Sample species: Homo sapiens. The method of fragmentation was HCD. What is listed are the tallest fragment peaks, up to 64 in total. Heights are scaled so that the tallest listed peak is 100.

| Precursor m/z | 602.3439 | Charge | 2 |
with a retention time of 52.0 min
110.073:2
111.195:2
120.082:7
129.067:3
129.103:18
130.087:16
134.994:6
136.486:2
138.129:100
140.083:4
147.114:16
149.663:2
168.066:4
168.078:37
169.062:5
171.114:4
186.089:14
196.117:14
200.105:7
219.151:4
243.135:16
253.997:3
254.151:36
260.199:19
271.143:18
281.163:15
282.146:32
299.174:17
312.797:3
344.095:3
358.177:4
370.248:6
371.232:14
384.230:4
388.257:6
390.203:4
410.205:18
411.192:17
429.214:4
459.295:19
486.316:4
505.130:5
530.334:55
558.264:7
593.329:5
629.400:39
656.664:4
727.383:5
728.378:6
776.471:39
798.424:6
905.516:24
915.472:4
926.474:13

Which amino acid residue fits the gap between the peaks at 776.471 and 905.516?
The spacing comes out at 129.045. That corresponds to glutamate (E), residue mass 129.043.

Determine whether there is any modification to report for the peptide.
No, none.

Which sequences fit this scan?
QGIEFVAAQLK
Posterior probability: 99%
Other possibilities: none

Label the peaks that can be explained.
120.082  F immonium
129.103  y1-18
130.087  y1-17
147.114  y1
168.078  b2-18
169.062  b2-17
171.114  int. GI
186.089  b2
200.105  int. AQ
243.135  int. IE
260.199  y2
271.143  int. AAQ
281.163  b3-18
282.146  b3-17
299.174  b3
370.248  y3-18
371.232  y3-17
388.257  y3
390.203  int. IEF
410.205  b4-18
411.192  b4-17
459.295  y4
530.334  y5
558.264  b5-17
629.400  y6
727.383  b7-18
776.471  y7
798.424  b8-18
905.516  y8
926.474  b9-18